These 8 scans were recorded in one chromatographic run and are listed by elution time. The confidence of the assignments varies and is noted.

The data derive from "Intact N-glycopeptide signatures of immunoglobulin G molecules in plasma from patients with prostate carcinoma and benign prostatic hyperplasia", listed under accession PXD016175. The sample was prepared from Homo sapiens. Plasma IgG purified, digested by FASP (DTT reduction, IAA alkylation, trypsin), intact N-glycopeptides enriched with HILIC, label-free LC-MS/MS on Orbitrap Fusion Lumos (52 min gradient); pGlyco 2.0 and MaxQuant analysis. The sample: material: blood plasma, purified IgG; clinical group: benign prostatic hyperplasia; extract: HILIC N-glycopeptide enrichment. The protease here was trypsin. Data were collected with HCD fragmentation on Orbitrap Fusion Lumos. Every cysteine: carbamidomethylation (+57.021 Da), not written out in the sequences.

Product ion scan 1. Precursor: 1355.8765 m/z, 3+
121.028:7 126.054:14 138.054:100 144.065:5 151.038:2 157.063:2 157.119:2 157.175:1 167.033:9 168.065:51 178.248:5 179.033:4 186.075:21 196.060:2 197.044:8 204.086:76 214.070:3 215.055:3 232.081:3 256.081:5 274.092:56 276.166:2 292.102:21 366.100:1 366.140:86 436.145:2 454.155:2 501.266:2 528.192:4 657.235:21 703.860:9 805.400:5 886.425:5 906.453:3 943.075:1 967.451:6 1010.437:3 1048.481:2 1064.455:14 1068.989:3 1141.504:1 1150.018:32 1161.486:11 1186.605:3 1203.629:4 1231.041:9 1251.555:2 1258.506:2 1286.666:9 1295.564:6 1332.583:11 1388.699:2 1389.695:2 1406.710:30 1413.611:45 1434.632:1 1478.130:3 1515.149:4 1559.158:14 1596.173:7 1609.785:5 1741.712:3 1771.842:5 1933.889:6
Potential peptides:
- KKEDALN[+2861.0001]ETR with an M+1 precursor (confidence 0.90)
Theoretical neutral mass: 4063.6256 Da
Bond coverage: 2 of 9
Source protein: Clusterin (CLU, P10909)
Protein's organism: Homo sapiens
Fragment ions: [(138.05, "HexNAc fragment oxonium"), (366.14, "HexHexNAc oxonium"), (204.09, "HexNAc oxonium"), (274.09, "NeuAc-H2O oxonium"), (168.07, "HexNAc-2H2O oxonium"), (1406.71, "Y1"), (186.08, "HexNAc-H2O oxonium"), (292.10, "NeuAc oxonium"), (657.24, "HexHexNAcNeuAc oxonium"), (703.86, "Y1++"), (967.45, "Y4++"), (1933.89, "Y4"), (1771.84, "Y3"), (1609.79, "Y2"), (886.43, "Y3++"), (805.40, "Y2++"), (144.07, "HexNAc fragment oxonium"), (528.19, "Hex2HexNAc oxonium"), (1203.63, "Y0"), (1048.48, "Y5++"), (276.17, "y2"), (501.27, "b4")]

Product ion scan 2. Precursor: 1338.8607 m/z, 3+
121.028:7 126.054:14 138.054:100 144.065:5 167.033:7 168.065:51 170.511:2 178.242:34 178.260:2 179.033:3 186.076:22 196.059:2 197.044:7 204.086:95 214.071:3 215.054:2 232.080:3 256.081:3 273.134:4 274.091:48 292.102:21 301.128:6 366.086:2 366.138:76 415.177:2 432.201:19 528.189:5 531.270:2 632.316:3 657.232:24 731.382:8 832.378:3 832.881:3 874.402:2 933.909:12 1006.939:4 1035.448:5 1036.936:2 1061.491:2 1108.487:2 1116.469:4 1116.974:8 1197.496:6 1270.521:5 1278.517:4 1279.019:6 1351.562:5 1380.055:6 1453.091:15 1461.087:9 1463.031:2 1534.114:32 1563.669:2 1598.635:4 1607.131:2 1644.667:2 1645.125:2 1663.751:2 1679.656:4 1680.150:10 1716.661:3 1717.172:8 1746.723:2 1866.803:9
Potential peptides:
- HYTN[+2350.8304]SSQDVTVPCR (confidence 0.90)
Theoretical neutral mass: 4013.5724 Da
Mass error: -3.0 ppm
Bond coverage: 6 of 13
Fragment ions: [(138.05, "HexNAc fragment oxonium"), (204.09, "HexNAc oxonium"), (366.14, "HexHexNAc oxonium"), (168.07, "HexNAc-2H2O oxonium"), (274.09, "NeuAc-H2O oxonium"), (657.23, "HexHexNAcNeuAc oxonium"), (186.08, "HexNAc-H2O oxonium"), (292.10, "NeuAc oxonium"), (432.20, "y3"), (933.91, "Y1++"), (731.38, "y6"), (1197.50, "Y4++"), (301.13, "b2"), (1035.45, "Y2++"), (144.07, "HexNAc fragment oxonium"), (528.19, "Hex2HexNAc oxonium"), (1006.94, "Y1+Fuc++"), (273.13, "a2"), (632.32, "y5"), (832.88, "Y0++ 13C"), (832.38, "Y0++"), (1663.75, "Y0"), (415.18, "y3-NH3"), (1108.49, "Y2+Fuc++"), (531.27, "y4"), (1061.49, "y9")]

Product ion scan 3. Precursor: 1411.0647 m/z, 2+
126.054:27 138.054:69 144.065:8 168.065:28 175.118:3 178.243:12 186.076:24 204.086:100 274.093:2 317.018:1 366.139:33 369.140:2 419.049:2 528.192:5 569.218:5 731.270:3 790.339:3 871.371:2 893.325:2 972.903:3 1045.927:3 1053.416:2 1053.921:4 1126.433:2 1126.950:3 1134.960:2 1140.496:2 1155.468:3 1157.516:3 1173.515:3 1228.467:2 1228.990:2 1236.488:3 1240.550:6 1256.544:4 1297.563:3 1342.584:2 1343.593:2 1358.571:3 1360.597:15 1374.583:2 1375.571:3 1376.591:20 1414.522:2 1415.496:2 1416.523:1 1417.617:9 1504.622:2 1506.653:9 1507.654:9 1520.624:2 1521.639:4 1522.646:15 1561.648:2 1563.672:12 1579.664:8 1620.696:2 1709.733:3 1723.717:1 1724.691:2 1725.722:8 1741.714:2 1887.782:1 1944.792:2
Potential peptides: no reliable match

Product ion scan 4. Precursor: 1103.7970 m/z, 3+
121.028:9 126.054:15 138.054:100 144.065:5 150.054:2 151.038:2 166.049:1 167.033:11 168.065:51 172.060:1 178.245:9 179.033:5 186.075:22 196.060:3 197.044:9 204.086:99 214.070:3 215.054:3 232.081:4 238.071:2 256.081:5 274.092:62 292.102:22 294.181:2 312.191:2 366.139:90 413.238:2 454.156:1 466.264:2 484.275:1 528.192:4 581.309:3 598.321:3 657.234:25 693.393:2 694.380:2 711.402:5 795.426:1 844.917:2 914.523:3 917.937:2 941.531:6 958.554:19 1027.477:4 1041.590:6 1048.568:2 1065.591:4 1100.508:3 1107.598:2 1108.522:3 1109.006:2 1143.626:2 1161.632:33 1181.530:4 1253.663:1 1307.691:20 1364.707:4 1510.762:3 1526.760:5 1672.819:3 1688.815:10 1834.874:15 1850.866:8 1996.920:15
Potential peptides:
- TPLTAN[+2350.8304]ITK (confidence 0.90)
Theoretical neutral mass: 3308.3799 Da
Mass error: -3.2 ppm
Bond coverage: 5 of 8
Fragment ions: [(138.05, "HexNAc fragment oxonium"), (204.09, "HexNAc oxonium"), (366.14, "HexHexNAc oxonium"), (274.09, "NeuAc-H2O oxonium"), (168.07, "HexNAc-2H2O oxonium"), (1161.63, "Y1"), (657.23, "HexHexNAcNeuAc oxonium"), (186.08, "HexNAc-H2O oxonium"), (292.10, "NeuAc oxonium"), (1307.69, "Y1+Fuc"), (958.55, "Y0"), (1688.82, "Y4"), (1850.87, "Y5"), (144.07, "HexNAc fragment oxonium"), (711.40, "b7"), (1526.76, "Y3"), (1364.71, "Y2"), (528.19, "Hex2HexNAc oxonium"), (598.32, "b6"), (1510.76, "Y2+Fuc"), (294.18, "b3-H2O"), (844.92, "Y4++"), (413.24, "b4"), (312.19, "b3"), (693.39, "b7-H2O"), (466.26, "b5-H2O"), (694.38, "b7-NH3"), (484.28, "b5"), (795.43, "b8-NH3")]

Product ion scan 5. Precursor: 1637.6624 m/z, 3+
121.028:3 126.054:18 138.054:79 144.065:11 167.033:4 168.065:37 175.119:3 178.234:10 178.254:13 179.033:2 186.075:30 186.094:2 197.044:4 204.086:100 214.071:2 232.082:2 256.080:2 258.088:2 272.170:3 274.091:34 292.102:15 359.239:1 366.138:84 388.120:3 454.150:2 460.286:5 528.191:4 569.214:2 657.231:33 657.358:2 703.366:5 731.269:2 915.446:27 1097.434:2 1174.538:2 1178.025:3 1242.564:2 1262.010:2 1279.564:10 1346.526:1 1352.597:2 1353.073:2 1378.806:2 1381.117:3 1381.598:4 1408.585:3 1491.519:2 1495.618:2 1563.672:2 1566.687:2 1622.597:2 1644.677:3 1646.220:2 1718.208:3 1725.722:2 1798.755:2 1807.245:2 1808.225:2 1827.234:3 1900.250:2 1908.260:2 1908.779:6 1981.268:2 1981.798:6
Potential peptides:
- GLTFQQN[+2553.9097]ASSM[+15.9949]CVPDQDTAIR with an M+2 precursor (confidence 0.90)
Theoretical neutral mass: 4907.9728 Da
Bond coverage: 7 of 20
Fragment ions: [(204.09, "HexNAc oxonium"), (366.14, "HexHexNAc oxonium"), (138.05, "HexNAc fragment oxonium"), (168.07, "HexNAc-2H2O oxonium"), (274.09, "NeuAc-H2O oxonium"), (657.23, "HexHexNAcNeuAc oxonium"), (186.08, "HexNAc-H2O oxonium"), (915.45, "y8"), (292.10, "NeuAc oxonium"), (144.07, "HexNAc fragment oxonium"), (1279.56, "Y1++"), (460.29, "y4"), (703.37, "y6"), (528.19, "Hex2HexNAc oxonium"), (1178.03, "Y0++"), (1381.12, "Y2++"), (175.12, "y1"), (1352.60, "Y1+Fuc++"), (1174.54, "y10"), (1566.69, "y14"), (359.24, "y3")]

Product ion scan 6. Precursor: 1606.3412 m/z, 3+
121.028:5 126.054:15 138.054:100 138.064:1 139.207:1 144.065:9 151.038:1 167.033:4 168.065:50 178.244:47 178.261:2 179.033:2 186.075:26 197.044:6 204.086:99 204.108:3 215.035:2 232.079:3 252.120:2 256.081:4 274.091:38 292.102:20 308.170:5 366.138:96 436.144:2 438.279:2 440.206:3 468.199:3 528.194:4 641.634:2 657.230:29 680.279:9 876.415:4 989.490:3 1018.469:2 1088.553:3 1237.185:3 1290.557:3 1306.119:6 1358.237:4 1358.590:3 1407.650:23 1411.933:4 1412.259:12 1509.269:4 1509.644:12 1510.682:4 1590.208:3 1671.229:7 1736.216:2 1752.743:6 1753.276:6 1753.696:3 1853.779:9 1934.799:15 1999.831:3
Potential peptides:
- LGHCPDPVLVNGEFSSSGPVN[+2204.7724]VSDK with an M+1 precursor (confidence 0.90)
Theoretical neutral mass: 4815.0109 Da
Bond coverage: 6 of 24
Source protein: C4b-binding protein beta chain (C4BPB, P20851)
Protein's organism: Homo sapiens
Fragment ions: [(138.05, "HexNAc fragment oxonium"), (204.09, "HexNAc oxonium"), (366.14, "HexHexNAc oxonium"), (168.07, "HexNAc-2H2O oxonium"), (274.09, "NeuAc-H2O oxonium"), (657.23, "HexHexNAcNeuAc oxonium"), (186.08, "HexNAc-H2O oxonium"), (1407.65, "Y1++"), (292.10, "NeuAc oxonium"), (144.07, "HexNAc fragment oxonium"), (680.28, "b6"), (1671.23, "Y4++"), (1306.12, "Y0++"), (308.17, "b3"), (528.19, "Hex2HexNAc oxonium"), (876.42, "b8"), (989.49, "b9"), (468.20, "b4"), (440.21, "a4"), (1088.55, "b10"), (1590.21, "Y3++")]

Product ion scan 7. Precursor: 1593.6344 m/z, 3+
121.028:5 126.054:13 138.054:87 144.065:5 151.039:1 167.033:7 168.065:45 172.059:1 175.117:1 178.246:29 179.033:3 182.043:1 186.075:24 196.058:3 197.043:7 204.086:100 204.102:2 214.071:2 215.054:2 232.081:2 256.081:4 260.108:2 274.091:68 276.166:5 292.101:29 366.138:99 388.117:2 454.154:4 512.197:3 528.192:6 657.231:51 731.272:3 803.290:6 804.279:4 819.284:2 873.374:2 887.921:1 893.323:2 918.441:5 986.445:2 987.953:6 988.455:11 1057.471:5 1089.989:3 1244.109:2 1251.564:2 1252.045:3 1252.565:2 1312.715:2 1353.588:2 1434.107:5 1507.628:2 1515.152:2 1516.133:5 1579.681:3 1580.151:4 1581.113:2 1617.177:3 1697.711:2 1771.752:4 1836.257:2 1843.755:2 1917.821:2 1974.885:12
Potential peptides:
- VCQDCPLLAPLN[+3007.0580]DTR (confidence 0.90)
Theoretical neutral mass: 4777.8973 Da
Mass error: -3.3 ppm
Bond coverage: 6 of 14
Source protein: Alpha-2-HS-glycoprotein (AHSG, P02765)
Protein's organism: Homo sapiens
Fragment ions: [(204.09, "HexNAc oxonium"), (366.14, "HexHexNAc oxonium"), (138.05, "HexNAc fragment oxonium"), (274.09, "NeuAc-H2O oxonium"), (657.23, "HexHexNAcNeuAc oxonium"), (168.07, "HexNAc-2H2O oxonium"), (292.10, "NeuAc oxonium"), (186.08, "HexNAc-H2O oxonium"), (988.46, "Y1++ 13C"), (987.95, "Y1++"), (528.19, "Hex2HexNAc oxonium"), (144.07, "HexNAc fragment oxonium"), (1057.47, "b9"), (276.17, "y2"), (512.20, "HexHexNAcFuc oxonium"), (986.45, "b8"), (1251.56, "Y4++"), (873.37, "b7"), (260.11, "b2"), (175.12, "y1")]

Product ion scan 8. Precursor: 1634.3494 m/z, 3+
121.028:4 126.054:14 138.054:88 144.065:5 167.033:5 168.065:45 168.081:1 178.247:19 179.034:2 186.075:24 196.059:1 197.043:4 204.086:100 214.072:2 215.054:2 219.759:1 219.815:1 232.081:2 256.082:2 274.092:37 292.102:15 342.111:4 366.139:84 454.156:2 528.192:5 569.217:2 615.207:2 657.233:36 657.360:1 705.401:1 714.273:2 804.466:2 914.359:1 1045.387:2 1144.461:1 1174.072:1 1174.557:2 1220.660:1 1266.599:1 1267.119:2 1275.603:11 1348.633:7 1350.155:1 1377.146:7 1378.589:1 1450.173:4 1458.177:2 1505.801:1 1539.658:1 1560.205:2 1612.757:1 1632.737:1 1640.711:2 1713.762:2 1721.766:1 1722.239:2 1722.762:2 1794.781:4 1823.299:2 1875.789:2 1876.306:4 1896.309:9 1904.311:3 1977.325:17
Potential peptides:
- LAGKPTHVN[+2553.9097]VSVVMAEVDGTCY (confidence 0.90)
Theoretical neutral mass: 4900.0445 Da
Mass error: -3.7 ppm
Bond coverage: 8 of 21
Source protein: Isoform 1 of Immunoglobulin heavy constant alpha 1 (IGHA1, P01876-1)
Protein's organism: Homo sapiens
Fragment ions: [(204.09, "HexNAc oxonium"), (138.05, "HexNAc fragment oxonium"), (366.14, "HexHexNAc oxonium"), (168.07, "HexNAc-2H2O oxonium"), (274.09, "NeuAc-H2O oxonium"), (657.23, "HexHexNAcNeuAc oxonium"), (186.08, "HexNAc-H2O oxonium"), (292.10, "NeuAc oxonium"), (1275.60, "Y1++"), (1377.15, "Y2++"), (1348.63, "Y1+Fuc++"), (144.07, "HexNAc fragment oxonium"), (528.19, "Hex2HexNAc oxonium"), (342.11, "y2"), (1450.17, "Y2+Fuc++"), (804.47, "b8"), (714.27, "y6"), (1045.39, "y9"), (1458.18, "Y3++"), (615.21, "y5"), (1174.07, "Y0++"), (705.40, "b7"), (1144.46, "y10"), (914.36, "y8")]